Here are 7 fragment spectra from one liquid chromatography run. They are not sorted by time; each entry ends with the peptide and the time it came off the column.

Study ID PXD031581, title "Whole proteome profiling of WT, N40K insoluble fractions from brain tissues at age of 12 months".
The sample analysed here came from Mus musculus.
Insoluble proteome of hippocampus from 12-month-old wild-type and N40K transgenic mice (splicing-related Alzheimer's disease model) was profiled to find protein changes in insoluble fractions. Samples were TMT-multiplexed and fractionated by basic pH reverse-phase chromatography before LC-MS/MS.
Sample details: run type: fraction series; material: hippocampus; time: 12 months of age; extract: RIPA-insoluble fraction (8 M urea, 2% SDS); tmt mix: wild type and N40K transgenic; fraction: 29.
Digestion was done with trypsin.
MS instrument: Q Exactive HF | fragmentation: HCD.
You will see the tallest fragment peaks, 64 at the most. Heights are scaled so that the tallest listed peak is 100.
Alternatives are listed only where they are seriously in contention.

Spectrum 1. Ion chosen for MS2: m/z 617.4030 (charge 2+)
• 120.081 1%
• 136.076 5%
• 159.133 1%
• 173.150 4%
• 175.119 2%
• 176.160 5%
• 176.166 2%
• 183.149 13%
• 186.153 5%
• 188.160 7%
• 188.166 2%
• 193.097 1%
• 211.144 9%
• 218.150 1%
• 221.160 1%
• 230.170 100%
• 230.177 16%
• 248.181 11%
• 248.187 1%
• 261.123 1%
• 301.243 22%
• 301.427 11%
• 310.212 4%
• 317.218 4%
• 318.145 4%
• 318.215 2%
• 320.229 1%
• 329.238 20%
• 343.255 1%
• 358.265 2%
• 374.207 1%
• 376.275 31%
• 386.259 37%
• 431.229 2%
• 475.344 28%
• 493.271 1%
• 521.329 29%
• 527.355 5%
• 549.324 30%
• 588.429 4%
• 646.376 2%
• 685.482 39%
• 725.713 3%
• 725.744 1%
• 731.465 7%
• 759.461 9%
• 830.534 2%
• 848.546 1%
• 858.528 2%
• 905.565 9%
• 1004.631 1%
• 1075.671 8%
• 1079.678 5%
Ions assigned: 376.275: y1 +K(tmt), 475.344: y2 +V, 588.429: y3 +I, 685.482: y4 +P, 848.546: y5 +Y, 905.565: y6 +G, 329.238: b1 +(tmt)-V, 386.259: b2 +G, 549.324: b3 +Y, 646.376: b4 +P, 759.461: b5 +I, 858.528: b6 +V, 301.243: a1, 358.265: a2, 521.329: a3, 731.465: a5, 830.534: a6, 183.149: int. PI-28, 211.144: int. PI, 261.123: int. YP, 310.212: int. PIV, 318.145: int. GYP, 374.207: int. YPI, 431.229: int. GYPI, 136.076: imm(Y), 230.170: whole tag
Top candidate: (tmt)-VGYPIVK(tmt) (very strong)
tR = 57.1 min

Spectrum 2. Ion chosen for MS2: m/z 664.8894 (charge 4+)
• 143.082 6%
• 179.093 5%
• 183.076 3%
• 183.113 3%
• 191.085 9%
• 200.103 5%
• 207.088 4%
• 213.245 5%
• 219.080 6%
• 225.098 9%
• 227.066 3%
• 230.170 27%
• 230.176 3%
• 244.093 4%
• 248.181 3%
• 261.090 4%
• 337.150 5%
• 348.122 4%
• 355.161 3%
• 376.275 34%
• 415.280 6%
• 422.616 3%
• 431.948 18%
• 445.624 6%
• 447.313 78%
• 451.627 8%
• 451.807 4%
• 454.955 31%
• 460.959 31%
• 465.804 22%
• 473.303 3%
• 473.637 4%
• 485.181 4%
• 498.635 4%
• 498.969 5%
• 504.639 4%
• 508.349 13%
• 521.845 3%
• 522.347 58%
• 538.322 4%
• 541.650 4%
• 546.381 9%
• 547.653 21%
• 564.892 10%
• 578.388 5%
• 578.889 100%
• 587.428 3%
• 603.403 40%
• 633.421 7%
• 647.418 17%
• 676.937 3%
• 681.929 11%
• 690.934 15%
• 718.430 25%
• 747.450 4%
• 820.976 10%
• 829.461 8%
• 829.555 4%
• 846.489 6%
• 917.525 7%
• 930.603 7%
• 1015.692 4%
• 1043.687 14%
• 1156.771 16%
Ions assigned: 376.275: y1 +K(tmt), 447.313: y2 +A, 546.381: y3 +V, 603.403: y4 +G, 718.430: y5 +N(deam), 846.489: y6 +Q, 917.525: y7 +A, 587.428: b1 +(tmt)-K(tmt), 829.555: b3 +LE, 415.280: b3(2+), 930.603: b4 +T, 465.804: b4(2+), 1043.687: b5 +L, 522.347: b5(2+), 1156.771: b6 +L, 578.889: b6(2+), 647.418: b7(2+) +H, 431.948: b7(3+), 690.934: b8(2+) +S, 460.959: b8(3+), 504.639: b9(3+) +M, 820.976: b10(2+) +E, 547.653: b10(3+), 829.461: y6-17, 681.929: b8-18(2+), 747.450: b9-18(2+), 1015.692: a5, 191.085: int. SM-28, 200.103: int. AQ, 207.088: int. HS-18, 219.080: int. SM, 225.098: int. HS, 244.093: int. QN(deam), 261.090: int. ME, 348.122: int. SME, 485.181: int. HSME, 230.170: whole tag
Top candidate: (tmt)-K(tmt)LETLLHSMEVAQN(deam)GVAK(tmt) (very strong)
tR = 91.5 min

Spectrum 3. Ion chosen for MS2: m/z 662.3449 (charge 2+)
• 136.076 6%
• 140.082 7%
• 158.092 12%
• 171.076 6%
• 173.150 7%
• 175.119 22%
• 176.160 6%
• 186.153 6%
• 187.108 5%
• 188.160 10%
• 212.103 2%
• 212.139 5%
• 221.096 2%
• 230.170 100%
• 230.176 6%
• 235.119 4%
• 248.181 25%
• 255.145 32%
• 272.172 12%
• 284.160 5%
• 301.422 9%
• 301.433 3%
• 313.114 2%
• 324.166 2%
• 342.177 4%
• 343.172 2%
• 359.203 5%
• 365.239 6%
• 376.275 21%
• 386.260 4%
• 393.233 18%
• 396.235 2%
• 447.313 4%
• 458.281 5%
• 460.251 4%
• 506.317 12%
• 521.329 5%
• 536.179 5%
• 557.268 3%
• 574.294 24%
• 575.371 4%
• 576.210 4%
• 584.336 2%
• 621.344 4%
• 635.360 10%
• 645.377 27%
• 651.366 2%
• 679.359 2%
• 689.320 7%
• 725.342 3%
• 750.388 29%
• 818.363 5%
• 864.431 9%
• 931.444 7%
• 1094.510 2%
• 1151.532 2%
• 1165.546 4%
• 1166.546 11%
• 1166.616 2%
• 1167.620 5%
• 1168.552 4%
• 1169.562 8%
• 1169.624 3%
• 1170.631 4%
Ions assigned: 175.119: y1 +R, 272.172: y2 +P, 359.203: y3 +S, 460.251: y4 +T, 574.294: y5 +N, 689.320: y6 +D, 818.363: y7 +E, 931.444: y8 +L, 393.233: b1 +(tmt)-Y, 506.317: b2 +L, 635.360: b3 +E, 750.388: b4 +D, 864.431: b5 +N, 158.092: y1-17, 255.145: y2-17, 342.177: y3-17, 557.268: y5-17, 365.239: a1, 136.076: imm(Y), 230.170: whole tag
Top candidate: (tmt)-YLEDNTSPR (very strong)
tR = 26.4 min

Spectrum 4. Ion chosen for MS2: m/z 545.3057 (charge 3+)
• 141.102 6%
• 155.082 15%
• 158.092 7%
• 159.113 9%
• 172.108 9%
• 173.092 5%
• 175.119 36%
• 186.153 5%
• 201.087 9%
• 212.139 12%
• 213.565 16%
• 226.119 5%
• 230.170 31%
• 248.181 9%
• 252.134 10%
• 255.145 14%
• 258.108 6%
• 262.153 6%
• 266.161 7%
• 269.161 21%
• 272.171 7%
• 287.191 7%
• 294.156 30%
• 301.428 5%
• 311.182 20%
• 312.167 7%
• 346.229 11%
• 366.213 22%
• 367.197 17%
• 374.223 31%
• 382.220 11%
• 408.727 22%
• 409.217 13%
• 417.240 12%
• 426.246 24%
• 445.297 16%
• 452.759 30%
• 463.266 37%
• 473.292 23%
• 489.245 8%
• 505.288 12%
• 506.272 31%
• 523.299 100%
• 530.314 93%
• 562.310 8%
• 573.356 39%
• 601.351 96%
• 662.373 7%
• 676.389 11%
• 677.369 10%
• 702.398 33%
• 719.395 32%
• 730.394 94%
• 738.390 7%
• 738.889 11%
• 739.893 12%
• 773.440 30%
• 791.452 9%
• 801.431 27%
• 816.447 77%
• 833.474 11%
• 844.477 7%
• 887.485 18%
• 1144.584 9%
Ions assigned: 175.119: y1 +R, 272.171: y2 +P, 426.246: y4 +PG, 523.299: y5 +P, 262.153: y5(2+), 833.474: y8 +PGR, 417.240: y8(2+), 452.759: y9(2+) +A, 287.191: b1 +(tmt)-G, 374.223: b2 +S, 473.292: b3 +V, 530.314: b4 +G, 601.351: b5 +A, 730.394: b6 +E, 801.431: b7 +A, 158.092: y1-17, 255.145: y2-17, 311.182: y3-18, 312.167: y3-17, 409.217: y4-17, 506.272: y5-17, 662.373: y6-17, 719.395: y7-17, 816.447: y8-17, 408.727: y8-17(2+), 887.485: y9-17, 1144.584: y12-17, 346.229: a2, 445.297: a3, 573.356: a5, 702.398: a6, 773.440: a7, 155.082: int. PG, 173.092: int. AE-28, 201.087: int. AE, 226.119: int. APG, 252.134: int. PPG, 258.108: int. GAE, 382.220: int. APGR, 505.288: int. PGRPP, 562.310: int. PGRPPG, 230.170: whole tag
Top candidate: (tmt)-GSVGAEAPGRPPGPR (very strong)
tR = 23.0 min

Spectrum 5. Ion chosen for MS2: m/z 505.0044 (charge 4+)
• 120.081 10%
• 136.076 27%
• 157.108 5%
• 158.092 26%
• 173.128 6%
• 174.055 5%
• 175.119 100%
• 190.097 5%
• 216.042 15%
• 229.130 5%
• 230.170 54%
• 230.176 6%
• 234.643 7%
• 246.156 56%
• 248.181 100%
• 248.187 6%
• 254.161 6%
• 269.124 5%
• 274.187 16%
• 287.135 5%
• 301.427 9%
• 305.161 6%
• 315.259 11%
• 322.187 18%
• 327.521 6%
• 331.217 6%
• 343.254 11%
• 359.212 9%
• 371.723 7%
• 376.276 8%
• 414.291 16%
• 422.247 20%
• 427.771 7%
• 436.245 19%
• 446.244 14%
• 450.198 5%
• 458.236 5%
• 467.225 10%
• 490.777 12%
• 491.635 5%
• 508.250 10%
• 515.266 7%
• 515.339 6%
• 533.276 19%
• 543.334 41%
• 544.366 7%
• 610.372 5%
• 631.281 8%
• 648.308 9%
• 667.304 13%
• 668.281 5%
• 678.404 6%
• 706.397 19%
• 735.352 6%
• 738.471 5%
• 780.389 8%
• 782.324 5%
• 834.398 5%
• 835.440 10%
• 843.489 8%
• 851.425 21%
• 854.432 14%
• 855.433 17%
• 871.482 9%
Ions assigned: 175.119: y1 +R, 322.187: y2 +F, 508.250: y4 +GE, 668.281: y5 +C(cam), 782.324: y6 +N, 371.723: b4(2+), 871.482: b5 +E, 436.245: b5(2+), 157.108: y1-18, 158.092: y1-17, 305.161: y2-17, 843.489: a5, 120.081: imm(F), 230.170: whole tag
Top candidate: (tmt)-RLENEHLNNC(cam)GEFR (very strong)
tR = 26.7 min

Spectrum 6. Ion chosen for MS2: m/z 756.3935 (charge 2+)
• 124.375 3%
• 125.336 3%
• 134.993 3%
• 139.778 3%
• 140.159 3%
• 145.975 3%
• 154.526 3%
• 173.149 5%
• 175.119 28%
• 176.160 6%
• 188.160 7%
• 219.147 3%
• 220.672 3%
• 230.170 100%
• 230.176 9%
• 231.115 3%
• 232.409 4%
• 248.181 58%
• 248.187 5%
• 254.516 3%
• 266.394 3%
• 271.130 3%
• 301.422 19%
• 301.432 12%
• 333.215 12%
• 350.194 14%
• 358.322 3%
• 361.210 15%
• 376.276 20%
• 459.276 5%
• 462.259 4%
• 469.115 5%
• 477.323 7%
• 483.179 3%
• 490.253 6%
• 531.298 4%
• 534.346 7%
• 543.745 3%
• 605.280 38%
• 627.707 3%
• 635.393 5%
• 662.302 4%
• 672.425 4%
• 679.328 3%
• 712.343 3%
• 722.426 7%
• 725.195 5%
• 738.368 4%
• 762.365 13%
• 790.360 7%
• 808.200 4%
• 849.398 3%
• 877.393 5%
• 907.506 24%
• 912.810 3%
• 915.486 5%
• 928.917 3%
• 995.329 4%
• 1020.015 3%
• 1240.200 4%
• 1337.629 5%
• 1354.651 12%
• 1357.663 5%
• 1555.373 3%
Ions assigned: 376.276: y1 +K(tmt), 477.323: y2 +T, 534.346: y3 +G, 635.393: y4 +T, 722.426: y5 +S, 907.506: y7 +GQ, 361.210: b1 +(tmt)-M, 490.253: b2 +E, 605.280: b3 +N(deam), 662.302: b4 +G, 790.360: b5 +Q, 877.393: b6 +S, 333.215: a1, 462.259: a2, 762.365: a5, 849.398: a6, 230.170: whole tag
Top candidate: (tmt)-MEN(deam)GQSTGTK(tmt) (very strong)
tR = 22.3 min

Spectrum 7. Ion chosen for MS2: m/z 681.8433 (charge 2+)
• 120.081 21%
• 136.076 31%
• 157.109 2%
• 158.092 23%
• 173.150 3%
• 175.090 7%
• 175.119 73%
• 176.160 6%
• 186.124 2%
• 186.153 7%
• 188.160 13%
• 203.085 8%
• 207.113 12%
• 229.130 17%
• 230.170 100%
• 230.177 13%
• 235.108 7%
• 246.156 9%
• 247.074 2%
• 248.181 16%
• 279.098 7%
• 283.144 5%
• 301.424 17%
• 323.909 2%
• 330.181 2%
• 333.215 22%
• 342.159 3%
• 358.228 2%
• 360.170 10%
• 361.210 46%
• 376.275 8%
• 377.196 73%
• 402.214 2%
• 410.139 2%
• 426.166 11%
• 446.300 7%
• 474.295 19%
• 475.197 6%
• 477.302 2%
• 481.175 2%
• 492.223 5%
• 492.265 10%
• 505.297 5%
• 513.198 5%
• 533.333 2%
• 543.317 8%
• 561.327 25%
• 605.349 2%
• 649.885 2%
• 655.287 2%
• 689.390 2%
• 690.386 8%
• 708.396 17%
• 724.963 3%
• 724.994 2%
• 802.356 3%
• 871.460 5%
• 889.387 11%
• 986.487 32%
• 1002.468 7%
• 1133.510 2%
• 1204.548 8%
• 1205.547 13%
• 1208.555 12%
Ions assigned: 175.119: y1 +R, 246.156: y2 +A, 377.196: y3 +M, 492.223: y4 +D, 655.287: y5 +Y, 802.356: y6 +F, 889.387: y7 +S, 1002.468: y8 +I, 361.210: b1 +(tmt)-M, 474.295: b2 +I, 561.327: b3 +S, 708.396: b4 +F, 871.460: b5 +Y, 986.487: b6 +D, 157.109: y1-18, 158.092: y1-17, 229.130: y2-17, 360.170: y3-17, 475.197: y4-17, 543.317: b3-18, 690.386: b4-18, 333.215: a1, 446.300: a2, 533.333: a3, 175.090: int. MA-28, 203.085: int. MA, 207.113: int. SF-28, 235.108: int. SF, 247.074: int. DM, 279.098: int. YD, 410.139: int. YDM, 426.166: int. FYD, 481.175: int. YDMA, 513.198: int. SFYD, 120.081: imm(F), 136.076: imm(Y), 230.170: whole tag
Top candidate: (tmt)-MISFYDMAR (very strong)
tR = 82.3 min